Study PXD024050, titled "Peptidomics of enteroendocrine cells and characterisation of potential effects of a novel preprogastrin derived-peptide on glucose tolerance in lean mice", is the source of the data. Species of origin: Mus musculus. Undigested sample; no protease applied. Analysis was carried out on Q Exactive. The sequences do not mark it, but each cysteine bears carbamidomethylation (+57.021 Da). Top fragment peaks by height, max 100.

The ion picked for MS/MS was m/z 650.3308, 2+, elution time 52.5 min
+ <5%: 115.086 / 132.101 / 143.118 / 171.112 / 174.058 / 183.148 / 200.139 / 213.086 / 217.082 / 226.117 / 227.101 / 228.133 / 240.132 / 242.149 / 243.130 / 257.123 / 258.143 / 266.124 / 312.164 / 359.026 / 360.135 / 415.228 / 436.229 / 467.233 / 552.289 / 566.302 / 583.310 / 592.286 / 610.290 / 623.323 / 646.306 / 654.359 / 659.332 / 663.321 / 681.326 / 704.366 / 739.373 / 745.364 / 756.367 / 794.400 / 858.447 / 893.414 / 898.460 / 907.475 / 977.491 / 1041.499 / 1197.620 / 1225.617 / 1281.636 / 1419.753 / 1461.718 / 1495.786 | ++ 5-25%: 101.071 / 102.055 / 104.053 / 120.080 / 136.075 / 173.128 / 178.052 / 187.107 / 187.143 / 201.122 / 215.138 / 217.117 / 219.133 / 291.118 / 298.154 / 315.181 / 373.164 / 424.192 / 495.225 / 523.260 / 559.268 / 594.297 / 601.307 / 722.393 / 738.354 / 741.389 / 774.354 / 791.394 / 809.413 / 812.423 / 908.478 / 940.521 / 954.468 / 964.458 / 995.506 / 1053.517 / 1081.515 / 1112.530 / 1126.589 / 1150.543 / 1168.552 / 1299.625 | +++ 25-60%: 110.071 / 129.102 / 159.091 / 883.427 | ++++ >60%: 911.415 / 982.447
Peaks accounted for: y(1) 132.101, y(2) 219.133, y(6) 583.310, y(7) 654.359, y(8) 741.389, y(9) 812.423, y(10) 940.521, y(11) 1126.589, b(1) 174.058, b(2) 360.135, b(4) 559.268, b(5) 646.306, b(7) 774.354, b(8) 911.415, b(9) 982.447, b(10) 1081.515, b(11) 1168.552, y(2)-H2O 201.122, y(9)-H2O 794.400, b(8)-H2O 893.414, b(9)-H2O 964.458, b(11)-H2O 1150.543, int. AV-CO 143.118, int. AV 171.112, int. VS 187.107, int. KA 200.139, int. AVS-H2O 240.132, int. AVS 258.143, int. AGH 266.124, int. WK 315.181, imm. M 104.053, imm. H 110.071, imm. W 159.091
Putative peptide: [+42.0106]-MWKASAGHAVSI (confidence 99%)
From protein: Src substrate cortactin (Cttn, Q60598); Observed mass: 1298.647 Da